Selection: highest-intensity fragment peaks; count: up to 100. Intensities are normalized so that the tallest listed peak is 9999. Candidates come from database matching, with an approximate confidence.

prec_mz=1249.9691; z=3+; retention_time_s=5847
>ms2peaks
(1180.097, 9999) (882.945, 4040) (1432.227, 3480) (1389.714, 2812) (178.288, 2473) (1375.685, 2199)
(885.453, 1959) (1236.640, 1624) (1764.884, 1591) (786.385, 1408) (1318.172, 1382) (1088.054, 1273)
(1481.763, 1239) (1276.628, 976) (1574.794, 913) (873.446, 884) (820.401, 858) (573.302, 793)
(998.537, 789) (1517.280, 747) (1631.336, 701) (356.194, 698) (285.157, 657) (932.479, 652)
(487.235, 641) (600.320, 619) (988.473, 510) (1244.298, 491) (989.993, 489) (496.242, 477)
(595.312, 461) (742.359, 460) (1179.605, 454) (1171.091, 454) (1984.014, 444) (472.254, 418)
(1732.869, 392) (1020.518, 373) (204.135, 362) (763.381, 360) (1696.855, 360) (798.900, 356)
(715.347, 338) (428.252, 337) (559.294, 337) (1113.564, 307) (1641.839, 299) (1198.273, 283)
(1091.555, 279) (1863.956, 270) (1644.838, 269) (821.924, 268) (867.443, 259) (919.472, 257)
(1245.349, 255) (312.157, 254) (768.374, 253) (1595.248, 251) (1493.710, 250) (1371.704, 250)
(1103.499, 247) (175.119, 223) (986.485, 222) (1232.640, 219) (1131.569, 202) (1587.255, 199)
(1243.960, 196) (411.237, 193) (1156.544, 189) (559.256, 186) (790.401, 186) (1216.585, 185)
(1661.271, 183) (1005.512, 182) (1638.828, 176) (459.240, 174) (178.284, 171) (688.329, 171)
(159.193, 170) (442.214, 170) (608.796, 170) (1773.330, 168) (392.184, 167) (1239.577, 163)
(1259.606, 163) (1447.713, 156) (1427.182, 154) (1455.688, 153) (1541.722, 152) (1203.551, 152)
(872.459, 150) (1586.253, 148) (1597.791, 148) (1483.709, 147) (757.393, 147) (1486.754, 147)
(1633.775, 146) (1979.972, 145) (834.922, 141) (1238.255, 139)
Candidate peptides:
* GVQAMLDAVIDYLPSPVDVPAIN[Ammonia-loss]GILDDGKDTPAER (likely)
Neutral mass: 3746.885 Da
Labelled peaks:
m/z 1180.097: y23++
m/z 882.945: y17++
m/z 1432.227: y27++
m/z 1389.714: b13
m/z 1375.685: y26++
m/z 885.453: b9
m/z 1236.640: y24++
m/z 1764.884: y17
m/z 786.385: b8
m/z 1318.172: y25++
m/z 1088.054: y21++
m/z 1481.763: y28++
m/z 1276.628: b12
m/z 1574.794: y30++
m/z 873.446: y8
m/z 573.302: y5
m/z 998.537: b10
m/z 1517.280: y29++
m/z 1631.336: y31++
m/z 356.194: b4
m/z 285.157: b3
m/z 932.479: y18++
m/z 487.235: b5
m/z 600.320: b6
m/z 988.473: y9
m/z 1244.298: precursor-NH3+++
m/z 989.993: y19++
m/z 496.242: PSPVD internal
m/z 595.312: PSPVDV internal
m/z 742.359: y14++
m/z 1171.091: y23-H2O++
m/z 1984.014: b19
m/z 472.254: y4
m/z 1696.855: y32++
m/z 798.900: y15++
m/z 715.347: b7
m/z 1113.564: b11
m/z 1863.956: y18
m/z 867.443: b9-H2O
m/z 312.157: PVD internal
m/z 768.374: b8-H2O
m/z 1371.704: b13-H2O
m/z 1103.499: y10
m/z 175.119: y1
m/z 1131.569: y22++
m/z 1243.960: precursor-H2O+++
m/z 1216.585: y11
m/z 1638.828: b32++
m/z 459.240: a5
m/z 688.329: y6
m/z 608.796: y11++
m/z 392.184: IDY internal
m/z 1259.606: b12-NH3
m/z 1483.709: y14
m/z 1486.754: b14

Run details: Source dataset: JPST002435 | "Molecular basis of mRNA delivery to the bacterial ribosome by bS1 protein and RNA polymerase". Sample: Escherichia coli. Conditions of this sample: fraction: peptide SEC fraction 5. Proteolytic enzyme: trypsin. Peptides were fragmented with HCD and the spectra were recorded on Orbitrap Fusion Lumos.